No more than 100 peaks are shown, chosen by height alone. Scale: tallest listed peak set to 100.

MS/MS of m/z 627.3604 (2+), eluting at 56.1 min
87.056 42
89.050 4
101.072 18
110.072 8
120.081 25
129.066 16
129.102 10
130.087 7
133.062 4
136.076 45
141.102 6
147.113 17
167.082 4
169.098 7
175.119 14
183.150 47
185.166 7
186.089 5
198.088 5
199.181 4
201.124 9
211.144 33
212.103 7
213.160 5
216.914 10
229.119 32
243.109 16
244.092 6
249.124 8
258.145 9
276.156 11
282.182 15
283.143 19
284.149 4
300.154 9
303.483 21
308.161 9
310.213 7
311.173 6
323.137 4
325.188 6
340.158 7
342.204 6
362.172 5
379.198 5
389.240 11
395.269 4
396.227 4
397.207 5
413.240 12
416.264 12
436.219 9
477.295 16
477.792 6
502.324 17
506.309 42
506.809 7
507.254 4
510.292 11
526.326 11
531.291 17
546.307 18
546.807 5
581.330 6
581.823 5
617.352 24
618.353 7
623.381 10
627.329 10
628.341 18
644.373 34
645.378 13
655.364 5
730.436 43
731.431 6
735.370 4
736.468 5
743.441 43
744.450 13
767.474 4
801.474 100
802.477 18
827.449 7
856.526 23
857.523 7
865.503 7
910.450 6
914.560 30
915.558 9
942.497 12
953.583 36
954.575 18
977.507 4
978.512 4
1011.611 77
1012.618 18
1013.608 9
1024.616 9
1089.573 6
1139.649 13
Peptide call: GANPLAIDLLEK
ID confidence: firm
Modifications: none | Calculated mass: 1252.7027 Da | Error: +2.8 ppm | Bond coverage: 10 of 11 | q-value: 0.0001 | From protein: Mitogen-activated protein kinase p38b (p38b, O61443) | Location: 279-290 | Protein's organism: Drosophila melanogaster | Measured neutral mass: 1252.706 Da | Order taken from the database: G1-A2
Peak assignments: 87.056: imm. N, 101.072: a2, 129.066: b2, 129.102: y1-H2O, 130.087: y1-NH3, 147.113: y1, 243.109: b3, 258.145: y2-H2O, 276.156: y2, 282.182: int PLA, 283.143: int ANP, 284.149: int ANP M+1, 300.154: int AID, 323.137: b4-NH3, 325.188: int NPL, 340.158: b4, 342.204: int IDL, 389.240: y3, 395.269: int PLAI, 396.227: int ANPL, 413.240: int LAID, 436.219: b5-NH3, 502.324: y4, 506.309: y9++, 506.809: y9++ M+1, 507.254: b6-NH3, 510.292: int PLAID, 617.352: y5, 618.353: y5 M+1, 623.381: int PLAIDL, 730.436: y6, 735.370: b8-NH3, 801.474: y7, 802.477: y7 M+1, 914.560: y8, 915.558: y8 M+1, 1011.611: y9, 1012.618: y9 M+1

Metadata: In terms of species, the sample is from Drosophila melanogaster. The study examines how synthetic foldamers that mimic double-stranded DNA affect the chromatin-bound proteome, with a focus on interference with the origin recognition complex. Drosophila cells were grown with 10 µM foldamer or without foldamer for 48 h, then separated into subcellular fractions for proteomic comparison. Recorded for this sample: material: cultured cells; medium: Schneider's Drosophila medium; time: 48 h. Enzyme used for proteolysis: trypsin. Instrument: Q Exactive HF, HCD.